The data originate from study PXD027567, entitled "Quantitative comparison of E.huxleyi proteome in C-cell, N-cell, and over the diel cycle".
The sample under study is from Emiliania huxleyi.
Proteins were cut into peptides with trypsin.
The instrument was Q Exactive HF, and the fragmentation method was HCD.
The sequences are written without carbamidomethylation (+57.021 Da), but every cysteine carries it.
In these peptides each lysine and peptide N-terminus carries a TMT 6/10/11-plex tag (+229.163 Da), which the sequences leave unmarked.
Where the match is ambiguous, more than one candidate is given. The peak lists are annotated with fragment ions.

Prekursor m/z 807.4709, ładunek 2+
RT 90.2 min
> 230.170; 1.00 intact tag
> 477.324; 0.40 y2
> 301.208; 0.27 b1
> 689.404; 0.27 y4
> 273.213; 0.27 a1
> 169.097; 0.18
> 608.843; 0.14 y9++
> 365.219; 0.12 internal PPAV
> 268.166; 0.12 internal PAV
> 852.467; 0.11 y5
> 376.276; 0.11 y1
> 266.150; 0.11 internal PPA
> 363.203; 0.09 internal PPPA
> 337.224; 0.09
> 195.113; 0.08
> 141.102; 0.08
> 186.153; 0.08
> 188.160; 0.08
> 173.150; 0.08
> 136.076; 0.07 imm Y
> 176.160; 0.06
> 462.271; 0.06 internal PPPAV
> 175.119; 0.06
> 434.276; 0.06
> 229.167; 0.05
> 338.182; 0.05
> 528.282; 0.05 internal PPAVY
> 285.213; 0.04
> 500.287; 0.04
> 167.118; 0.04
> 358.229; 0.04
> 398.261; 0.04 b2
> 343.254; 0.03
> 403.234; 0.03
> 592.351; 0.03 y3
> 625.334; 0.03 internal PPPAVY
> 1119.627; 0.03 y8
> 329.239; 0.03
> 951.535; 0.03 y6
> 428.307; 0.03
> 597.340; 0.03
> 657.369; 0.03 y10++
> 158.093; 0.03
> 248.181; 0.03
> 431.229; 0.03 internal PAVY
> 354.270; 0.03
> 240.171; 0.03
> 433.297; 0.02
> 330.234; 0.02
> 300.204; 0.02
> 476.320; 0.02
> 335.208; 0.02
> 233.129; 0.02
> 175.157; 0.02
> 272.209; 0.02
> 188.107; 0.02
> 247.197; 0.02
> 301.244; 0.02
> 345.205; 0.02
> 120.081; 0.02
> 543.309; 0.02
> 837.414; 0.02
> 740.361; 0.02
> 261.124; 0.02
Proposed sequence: APPPAVYPDTK
Estimated probability: 99%
Monoisotopic mass: 1612.9230 Da | Bonds covered: 9 of 10 | Measured neutral mass: 1612.927 Da